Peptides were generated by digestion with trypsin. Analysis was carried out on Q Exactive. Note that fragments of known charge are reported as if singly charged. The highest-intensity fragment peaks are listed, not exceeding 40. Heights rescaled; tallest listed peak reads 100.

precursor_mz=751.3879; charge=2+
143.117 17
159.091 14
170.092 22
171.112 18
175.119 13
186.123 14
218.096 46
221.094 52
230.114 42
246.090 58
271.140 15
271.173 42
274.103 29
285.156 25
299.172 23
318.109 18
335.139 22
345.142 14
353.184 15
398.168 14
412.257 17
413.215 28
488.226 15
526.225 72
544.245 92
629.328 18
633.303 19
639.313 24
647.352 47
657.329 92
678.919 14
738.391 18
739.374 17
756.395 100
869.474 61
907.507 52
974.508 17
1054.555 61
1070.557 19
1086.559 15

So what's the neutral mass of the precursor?
M = (m/z − 1.00728) × 2 = 1500.761 Da.

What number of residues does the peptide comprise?
It has 16 residues.

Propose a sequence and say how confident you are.
1. TGDAAQIVIGAGINMA | confident

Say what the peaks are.
143.117 = int IG-CO | 171.112 = int IG | 218.096 = int NM-CO | 221.094 = y2 | 246.090 = int NM | 271.140 = int AAQ | 274.103 = b3 | 285.156 = int GIN | 299.172 = int IGAG | 318.109 = y3-NH3 | 335.139 = y3 | 345.142 = b4 | 398.168 = b5-H2O | 412.257 = int AQIV | 488.226 = y5-NH3 | 526.225 = b6-H2O | 544.245 = b6 | 629.328 = a7 | 633.303 = y7 | 639.313 = b7-H2O | 657.329 = b7 | 738.391 = b8-H2O | 739.374 = b8-NH3 | 756.395 = b8 | 869.474 = b9 | 1054.555 = b12

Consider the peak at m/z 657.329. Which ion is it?
The annotation at m/z 657.329 is b7, which stands for the first 7 residues (TGDAAQI), charge 1+.

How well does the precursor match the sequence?
We calculate m/z 751.3876, so the error is +0.4 ppm.

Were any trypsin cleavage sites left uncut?
No site was missed.